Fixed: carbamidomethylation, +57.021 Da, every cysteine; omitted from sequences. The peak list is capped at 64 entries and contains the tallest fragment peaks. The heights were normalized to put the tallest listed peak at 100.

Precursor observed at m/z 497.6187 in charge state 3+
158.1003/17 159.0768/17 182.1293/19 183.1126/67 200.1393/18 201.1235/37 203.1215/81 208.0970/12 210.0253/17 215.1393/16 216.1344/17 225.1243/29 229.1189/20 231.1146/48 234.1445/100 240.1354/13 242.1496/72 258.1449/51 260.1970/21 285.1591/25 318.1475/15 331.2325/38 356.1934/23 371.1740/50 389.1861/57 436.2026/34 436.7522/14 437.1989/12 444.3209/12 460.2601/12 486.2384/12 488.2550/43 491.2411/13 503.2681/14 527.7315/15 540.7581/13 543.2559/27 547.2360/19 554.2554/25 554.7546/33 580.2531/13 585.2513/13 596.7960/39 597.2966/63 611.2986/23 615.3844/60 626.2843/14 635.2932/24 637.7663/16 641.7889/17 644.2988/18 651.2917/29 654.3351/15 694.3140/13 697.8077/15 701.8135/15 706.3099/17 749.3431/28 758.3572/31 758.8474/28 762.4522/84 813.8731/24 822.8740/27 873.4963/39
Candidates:
* MVSAVLQFGNIALK: 0.99
Theoretical neutral mass: 1489.8327 Da
Precursor mass error: +1.1 ppm
Explained intensity: 33%
Cleavages seen: 9 of 13
Peak annotations:
- 203.1215: a2
- 231.1146: b2
- 240.1354: int VSA-H2O
- 258.1449: int VSA
- 260.1970: y2
- 318.1475: b3
- 331.2325: y3
- 356.1934: int GNIA
- 371.1740: b4-H2O
- 389.1861: b4
- 444.3209: y4
- 460.2601: a5
- 488.2550: b5
- 615.3844: y6
- 762.4522: y7

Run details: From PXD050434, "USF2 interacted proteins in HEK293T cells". Organism of origin: Homo sapiens. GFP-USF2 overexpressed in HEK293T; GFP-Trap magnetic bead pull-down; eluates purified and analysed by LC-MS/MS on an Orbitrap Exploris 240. Experimental condition: strain: HEK293T; material: cells; genotype: overexpression of GFP-USF2; treatment: GFP-Trap pull-down (bait GFP-USF2); extract: GFP-Trap eluate. Digestion of the proteins employed trypsin. These are HCD spectra acquired on Orbitrap Exploris 240.